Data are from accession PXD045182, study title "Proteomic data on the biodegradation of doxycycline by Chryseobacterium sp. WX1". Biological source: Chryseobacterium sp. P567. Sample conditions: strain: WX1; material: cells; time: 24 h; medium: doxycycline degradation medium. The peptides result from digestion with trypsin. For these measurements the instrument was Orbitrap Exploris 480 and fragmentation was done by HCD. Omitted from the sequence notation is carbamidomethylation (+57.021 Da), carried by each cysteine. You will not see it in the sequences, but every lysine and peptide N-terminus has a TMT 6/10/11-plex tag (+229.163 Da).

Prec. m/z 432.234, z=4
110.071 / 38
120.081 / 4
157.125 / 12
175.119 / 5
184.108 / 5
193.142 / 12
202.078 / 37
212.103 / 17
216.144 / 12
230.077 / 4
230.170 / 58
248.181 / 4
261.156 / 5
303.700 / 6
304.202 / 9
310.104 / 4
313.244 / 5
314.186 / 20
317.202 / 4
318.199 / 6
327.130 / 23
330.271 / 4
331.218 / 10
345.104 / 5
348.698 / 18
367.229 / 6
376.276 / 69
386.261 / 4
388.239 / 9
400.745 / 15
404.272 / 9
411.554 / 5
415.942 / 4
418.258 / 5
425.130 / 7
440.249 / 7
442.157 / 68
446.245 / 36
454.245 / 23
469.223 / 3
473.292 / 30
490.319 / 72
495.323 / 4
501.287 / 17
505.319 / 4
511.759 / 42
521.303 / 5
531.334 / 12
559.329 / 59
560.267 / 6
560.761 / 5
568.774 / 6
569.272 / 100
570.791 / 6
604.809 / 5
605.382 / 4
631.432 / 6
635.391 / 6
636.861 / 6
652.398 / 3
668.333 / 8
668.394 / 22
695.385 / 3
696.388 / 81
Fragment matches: 110.071 Imm-H, 184.108 int PN-28, 212.103 int PN, 230.077 int ND, 230.170 tag ion, 317.202 b1, 327.130 int PND, 345.104 int NDD, 348.698 b4^2, 376.276 y1, 442.157 int PNDD, 446.245 b2, 454.245 b6^2, 473.292 y2-17, 490.319 y2, 511.759 b7^2, 531.334 a3, 559.329 b3, 560.267 b8-18^2, 560.761 b8-17^2, 569.272 b8^2, 668.394 a4, 696.388 b4
Top hit: SEIHPNDDVNK
Match probability: 99%
Chemical formula: C68[13C]8H122N18[15N]2O25
Monoisotopic mass: 1724.9099 Da
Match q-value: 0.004
From protein: Fumarate hydratase class II (fumC, A0A411DP64)